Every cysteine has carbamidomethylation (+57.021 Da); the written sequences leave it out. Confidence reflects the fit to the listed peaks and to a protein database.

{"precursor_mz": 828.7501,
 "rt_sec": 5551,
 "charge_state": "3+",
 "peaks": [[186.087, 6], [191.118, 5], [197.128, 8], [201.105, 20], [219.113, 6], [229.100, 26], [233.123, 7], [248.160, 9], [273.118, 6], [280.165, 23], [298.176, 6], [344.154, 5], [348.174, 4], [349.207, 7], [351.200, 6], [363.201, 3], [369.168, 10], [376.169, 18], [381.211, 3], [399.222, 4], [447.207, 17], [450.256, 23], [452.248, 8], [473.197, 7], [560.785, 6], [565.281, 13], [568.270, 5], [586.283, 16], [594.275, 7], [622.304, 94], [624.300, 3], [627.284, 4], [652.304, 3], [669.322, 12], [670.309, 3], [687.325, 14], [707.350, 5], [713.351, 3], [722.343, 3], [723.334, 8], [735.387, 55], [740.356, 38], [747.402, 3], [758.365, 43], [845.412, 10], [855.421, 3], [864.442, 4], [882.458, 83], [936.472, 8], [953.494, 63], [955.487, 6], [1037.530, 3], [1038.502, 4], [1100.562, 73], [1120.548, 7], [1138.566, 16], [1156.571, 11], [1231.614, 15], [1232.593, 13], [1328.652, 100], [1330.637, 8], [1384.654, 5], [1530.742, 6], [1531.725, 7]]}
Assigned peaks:
y(2) +TK: 248.16
y(3) +T: 349.21
y(4) +T: 450.26
y(5) +D: 565.28
y(6) +G: 622.30
y(7) +L: 735.39
y(8) +F: 882.46
y(9) +A: 953.49
y(10) +F: 1100.56
y(11) +M: 1231.61
y(12) +P: 1328.65
y(14) +TT: 1530.74
b(4): 344.15
b(5) +E: 473.20
b(6) +L: 586.28
b(7) +T: 687.33
b(8) +A: 758.37
b(9) +P: 855.42
b(12) +VTT: 1156.57
b(14) +PM: 1384.65
b(15) +F: 1531.73
y(8)-H2O: 864.44
b(6)-H2O: 568.27
b(7)-H2O: 669.32
b(7)-NH3: 670.31
b(8)-H2O: 740.36
b(10)-H2O: 936.47
b(11)-H2O: 1037.53
b(11)-NH3: 1038.50
b(12)-H2O: 1138.57
GQ internal: 186.09
FA-CO internal: 191.12
PV internal: 197.13
PM-CO internal: 201.11
FA internal: 219.11
PM internal: 229.10
SGQ internal: 273.12
PVT-H2O internal: 280.17
PVT internal: 298.18
PMF internal: 376.17
PVTT internal: 399.22
PMFA internal: 447.21
PMFAF internal: 594.28
Best candidate: ASGQELTAPVTTPMFAFLGDTTTK
Confidence: very strong, 99%
Molecular formula: C110H174N26O37S
Calculated mass: 2483.2254 Da
Error: +1.2 ppm
Intensity explained: 88%
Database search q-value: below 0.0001
Residues the ladder does not order: A1-Q4, T23-K24

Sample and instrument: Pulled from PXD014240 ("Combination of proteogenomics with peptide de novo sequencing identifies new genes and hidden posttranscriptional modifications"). Source organism: Sordaria macrospora. Conditions of this sample: strain: R19027 (wild type); genotype: wild type; genome: PRJNA391581; material: mycelium; time: 7 days; medium: BMM liquid medium; method: trypsin digestion, pH 8. enzyme=trypsin.